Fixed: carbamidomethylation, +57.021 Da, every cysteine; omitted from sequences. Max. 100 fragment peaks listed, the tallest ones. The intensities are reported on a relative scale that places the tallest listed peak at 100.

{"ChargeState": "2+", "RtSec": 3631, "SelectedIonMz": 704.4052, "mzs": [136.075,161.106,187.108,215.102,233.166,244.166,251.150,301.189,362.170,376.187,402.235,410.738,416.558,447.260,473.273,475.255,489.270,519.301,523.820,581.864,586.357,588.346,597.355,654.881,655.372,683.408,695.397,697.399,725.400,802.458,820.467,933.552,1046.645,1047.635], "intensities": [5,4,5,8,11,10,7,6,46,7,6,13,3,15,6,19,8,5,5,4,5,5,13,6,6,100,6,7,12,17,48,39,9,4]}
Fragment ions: [(244.166, "y2+"), (301.189, "y3+"), (402.235, "y4+"), (473.273, "y5+"), (586.357, "y6+"), (683.408, "y7+"), (820.467, "y8+"), (410.738, "y8++"), (933.552, "y9+"), (1046.645, "y10+"), (523.820, "y10++"), (597.355, "y11++"), (215.102, "b2+"), (362.170, "b3+"), (475.255, "b4+"), (588.346, "b5+"), (725.400, "b6+"), (802.458, "y8-H2O+"), (187.108, "a2+"), (447.260, "a4+"), (697.399, "a6+"), (695.397, "p-H2O++"), (251.150, "int(LH)"), (376.187, "int(DFI)"), (489.270, "int(DFIL)")]
Likeliest peptide: VDFILHPLATGPK (confident)
PTMs: none
Molecular formula: C67H106N16O17
Monoisotopic mass: 1406.7922 Da
Error: +2.6 ppm
Share of listed intensity explained: 90%
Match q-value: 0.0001
Measured neutral mass: 1406.796 Da
Stretches of unproven order: V1-D2, P12-K13

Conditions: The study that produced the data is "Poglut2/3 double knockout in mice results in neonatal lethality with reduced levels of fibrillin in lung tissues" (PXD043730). The sample comes from Mus musculus. enzyme=trypsin. Run on Q Exactive, fragmented with HCD.